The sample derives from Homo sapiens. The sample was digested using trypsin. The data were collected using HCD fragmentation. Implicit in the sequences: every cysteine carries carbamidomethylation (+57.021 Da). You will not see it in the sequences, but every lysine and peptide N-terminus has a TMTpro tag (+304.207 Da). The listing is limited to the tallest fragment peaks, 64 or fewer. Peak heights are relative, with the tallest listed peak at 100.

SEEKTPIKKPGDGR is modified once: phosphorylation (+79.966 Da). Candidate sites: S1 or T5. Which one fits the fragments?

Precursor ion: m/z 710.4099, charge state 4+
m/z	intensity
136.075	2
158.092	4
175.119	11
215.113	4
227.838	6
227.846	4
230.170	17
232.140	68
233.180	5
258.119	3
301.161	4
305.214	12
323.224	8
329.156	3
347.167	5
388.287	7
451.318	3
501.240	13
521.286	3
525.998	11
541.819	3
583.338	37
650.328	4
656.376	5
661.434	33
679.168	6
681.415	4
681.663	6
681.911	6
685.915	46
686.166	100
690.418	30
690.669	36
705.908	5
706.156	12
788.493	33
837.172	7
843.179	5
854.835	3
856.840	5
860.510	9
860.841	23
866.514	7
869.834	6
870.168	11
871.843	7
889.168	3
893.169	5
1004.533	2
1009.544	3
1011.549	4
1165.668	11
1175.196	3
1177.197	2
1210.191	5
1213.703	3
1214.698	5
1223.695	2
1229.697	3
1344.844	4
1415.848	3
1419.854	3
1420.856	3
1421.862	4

The modification sits at T5, so the peptide is SEEKT(+79.97)PIKKPGDGR. The ion evidence from b_2 at 521.286, b_4²⁺ at 541.819 and b_3 at 650.328 matches a modified T5 and not a modification on S1.

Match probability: 0.99
Assigned peaks:
- y_1-NH3, 158.092
- y_1, 175.119
- y_2-NH3, 215.113
- y_2, 232.140
- tag ion, 305.214
- y_3-H2O, 329.156
- y_3, 347.167
- y_5, 501.240
- b_2, 521.286
- y_9³⁺, 525.998
- b_4²⁺, 541.819
- b_5-H3PO4²⁺, 583.338
- b_3, 650.328
- p-H3PO4⁴⁺, 685.915
- p-H3PO4⁴⁺ isotope, 686.166
- p-H2O⁴⁺, 705.908
- p-NH3⁴⁺, 706.156
- y_9²⁺, 788.493
- b_12³⁺, 869.834
- b_12³⁺ isotope, 870.168
- b_5-H3PO4, 1165.668
- y_13-H3PO4²⁺, 1175.196